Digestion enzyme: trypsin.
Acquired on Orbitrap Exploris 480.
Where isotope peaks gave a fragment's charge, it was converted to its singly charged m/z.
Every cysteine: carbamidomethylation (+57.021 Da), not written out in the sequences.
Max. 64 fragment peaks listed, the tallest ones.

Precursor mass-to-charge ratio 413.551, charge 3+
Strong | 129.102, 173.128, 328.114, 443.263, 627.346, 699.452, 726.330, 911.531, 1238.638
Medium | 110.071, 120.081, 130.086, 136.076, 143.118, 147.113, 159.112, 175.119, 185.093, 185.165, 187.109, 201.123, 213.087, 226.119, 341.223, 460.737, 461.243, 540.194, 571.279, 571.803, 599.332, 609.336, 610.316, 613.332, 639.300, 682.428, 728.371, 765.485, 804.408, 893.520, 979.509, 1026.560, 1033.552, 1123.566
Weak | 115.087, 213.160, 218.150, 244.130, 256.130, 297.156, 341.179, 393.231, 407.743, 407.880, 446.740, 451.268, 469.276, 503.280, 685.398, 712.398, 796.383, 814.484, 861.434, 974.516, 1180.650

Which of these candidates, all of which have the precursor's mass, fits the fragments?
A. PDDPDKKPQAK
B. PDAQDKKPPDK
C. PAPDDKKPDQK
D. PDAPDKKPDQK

Answer A: PDDPDKKPQAK. b and y ions with a match: 12 for A, 3 for B, 2 for C and 4 for D.

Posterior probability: 99%
Peak assignments:
m/z 129.10: y1-18
m/z 130.09: y1-17
m/z 147.11: y1
m/z 185.09: a2
m/z 201.12: y2-17
m/z 213.09: b2
m/z 218.15: y2
m/z 297.16: internal PQA
m/z 328.11: b3
m/z 341.18: internal PDK
m/z 407.74: y7(2+)
m/z 407.88: precursor-17(3+)
m/z 443.26: y4
m/z 469.28: internal PDKK
m/z 540.19: b5
m/z 682.43: y6-17
m/z 699.45: y6
m/z 796.38: b7
m/z 814.48: y7
m/z 893.52: y8-18
m/z 911.53: y8
m/z 1026.56: y9
m/z 1123.57: y10-18
m/z 1238.64: precursor